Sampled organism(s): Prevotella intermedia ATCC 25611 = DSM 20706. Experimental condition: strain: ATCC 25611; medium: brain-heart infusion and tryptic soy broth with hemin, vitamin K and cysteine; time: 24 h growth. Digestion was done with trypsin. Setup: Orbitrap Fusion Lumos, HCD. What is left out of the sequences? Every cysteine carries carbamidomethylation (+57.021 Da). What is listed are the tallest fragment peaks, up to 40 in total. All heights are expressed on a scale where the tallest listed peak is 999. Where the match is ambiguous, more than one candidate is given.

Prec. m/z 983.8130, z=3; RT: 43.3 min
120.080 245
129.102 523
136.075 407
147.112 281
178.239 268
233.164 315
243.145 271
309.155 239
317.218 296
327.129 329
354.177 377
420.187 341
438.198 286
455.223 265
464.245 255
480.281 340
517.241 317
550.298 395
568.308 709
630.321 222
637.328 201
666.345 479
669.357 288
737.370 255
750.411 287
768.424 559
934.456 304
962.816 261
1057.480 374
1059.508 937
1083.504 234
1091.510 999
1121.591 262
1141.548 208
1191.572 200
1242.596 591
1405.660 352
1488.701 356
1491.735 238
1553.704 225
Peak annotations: 120.08 = immonium F; 129.10 = y1-H2O+; 136.08 = immonium Y; 147.11 = y1+; 243.15 = int NK; 317.22 = y3+; 327.13 = b3+; 354.18 = int PAGQ; 420.19 = int AGQY; 438.20 = b4-NH3+; 455.22 = b4+; 480.28 = y4+; 517.24 = int PAGQY; 550.30 = b5-H2O+; 568.31 = b5+; 630.32 = int PAGQYI; 666.35 = y6+; 669.36 = b6+; 750.41 = b7-H2O+; 768.42 = b7+; 1057.48 = y9+; 1059.51 = y19-CH4SO++; 1091.51 = y19++; 1121.59 = b11+; 1191.57 = y21++; 1242.60 = y11+; 1405.66 = y12+; 1488.70 = y13-CH4SO+
Likeliest peptide: (+26.02)-EGNKITVPAGQYIM(+15.99)YGKFEDGEYGIK (fairly confident, 90%)
Monoisotopic mass: 2948.4266 Da